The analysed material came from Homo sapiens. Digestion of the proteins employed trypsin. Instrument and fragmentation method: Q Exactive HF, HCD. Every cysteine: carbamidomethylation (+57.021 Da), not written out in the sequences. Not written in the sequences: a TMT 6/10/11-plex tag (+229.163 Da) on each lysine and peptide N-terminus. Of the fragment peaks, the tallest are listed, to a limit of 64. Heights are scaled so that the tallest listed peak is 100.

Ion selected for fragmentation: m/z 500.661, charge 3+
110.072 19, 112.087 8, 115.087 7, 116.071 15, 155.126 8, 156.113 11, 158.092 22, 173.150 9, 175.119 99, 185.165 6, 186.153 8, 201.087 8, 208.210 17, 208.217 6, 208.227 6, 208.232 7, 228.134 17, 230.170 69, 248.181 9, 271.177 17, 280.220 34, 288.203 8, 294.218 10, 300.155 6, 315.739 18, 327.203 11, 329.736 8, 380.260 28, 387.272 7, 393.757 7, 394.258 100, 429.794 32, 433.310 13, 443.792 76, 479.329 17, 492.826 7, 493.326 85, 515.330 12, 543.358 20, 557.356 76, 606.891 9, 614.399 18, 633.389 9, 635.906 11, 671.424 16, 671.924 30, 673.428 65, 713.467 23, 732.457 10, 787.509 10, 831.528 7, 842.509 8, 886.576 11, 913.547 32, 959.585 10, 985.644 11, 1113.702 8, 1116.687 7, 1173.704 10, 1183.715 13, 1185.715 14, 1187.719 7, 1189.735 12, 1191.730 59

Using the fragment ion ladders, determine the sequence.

Precursor m/z 500.661, charge 3+, neutral mass 1498.961 Da.

Series: y; read from: C-terminus; start: water plus a proton (19.018):
y1 175.119: +156.101 = R
y2 288.203: +113.084 = L/I
y3 387.272: +99.069 = V
y4 515.330: +128.058 = Q
y5 614.399: +99.069 = V
y6 713.467: +99.068 = V
y7 842.509: +129.042 = E
y8 913.547: +71.038 = A
MH+ - last y ion: 586.42 = K(+229.16) with the terminal +229.16

Starting from a proton (1.007), the b series reads from the N-terminus:
b(n) 787.509: +786.502 = a gap (residues unknown)
b(n) 886.576: +99.067 = V
b(n) 985.644: +99.068 = V
b(n) 1113.702: +128.058 = Q
Mass difference, last b ion to MH+ minus H2O: 368.26 = a gap (residues unknown)

Result: KAEVVQVIR, 1498.960 Da (calculated). Note that the steps do not separate L from I.

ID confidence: 99%
Peak assignments: imm R-NH3 at 112.087, y1-NH3 at 158.092, y1 at 175.119, int AE at 201.087, int VQ at 228.134, tag ion at 230.170, y2-NH3 at 271.177, y2 at 288.203, b1++ at 294.218, int AEV at 300.155, int VVQ at 327.203, b2++ at 329.736, y3 at 387.272, b3++ at 394.258, b4++ at 443.792, b5++ at 493.326, y4 at 515.330, b6++ at 557.356, b7++ at 606.891, y5 at 614.399, y6 at 713.467, b3 at 787.509, y7 at 842.509, b4 at 886.576, y8 at 913.547, b5 at 985.644, b6 at 1113.702